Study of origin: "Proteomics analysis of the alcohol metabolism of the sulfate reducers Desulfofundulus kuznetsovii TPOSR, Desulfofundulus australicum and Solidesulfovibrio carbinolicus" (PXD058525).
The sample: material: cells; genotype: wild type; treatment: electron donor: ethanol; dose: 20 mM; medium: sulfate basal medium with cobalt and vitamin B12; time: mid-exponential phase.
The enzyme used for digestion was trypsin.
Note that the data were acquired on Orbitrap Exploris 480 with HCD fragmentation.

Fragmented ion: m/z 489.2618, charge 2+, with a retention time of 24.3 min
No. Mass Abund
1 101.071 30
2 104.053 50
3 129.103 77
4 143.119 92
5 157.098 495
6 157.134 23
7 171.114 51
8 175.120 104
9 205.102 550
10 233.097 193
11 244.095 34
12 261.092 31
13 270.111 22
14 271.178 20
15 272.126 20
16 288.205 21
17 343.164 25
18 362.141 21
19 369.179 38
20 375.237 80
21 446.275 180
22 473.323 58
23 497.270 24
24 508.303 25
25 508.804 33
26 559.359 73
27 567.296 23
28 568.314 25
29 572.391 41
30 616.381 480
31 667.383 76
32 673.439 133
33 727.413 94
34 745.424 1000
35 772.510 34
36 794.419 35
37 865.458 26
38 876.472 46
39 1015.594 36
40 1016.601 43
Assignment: TMEGLASLR
Confidence in the match: secure, 99%
Calculated mass: 976.5012 Da
Backbone bonds with an ion: 8 of 8
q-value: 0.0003
Peptide ends: one end was not made by the enzyme
Order not fixed by the main ion series: none
Peak identities:
175.120,y1
288.205,y2
375.237,y3
446.275,y4
559.359,y5
616.381,y6
745.424,y7
876.472,y8
233.097,b2
362.141,b3
271.178,y2-NH3
727.413,y7-H2O
205.102,a2
143.119,GL-CO internal
171.114,GL internal
261.092,ME internal
104.053,imm M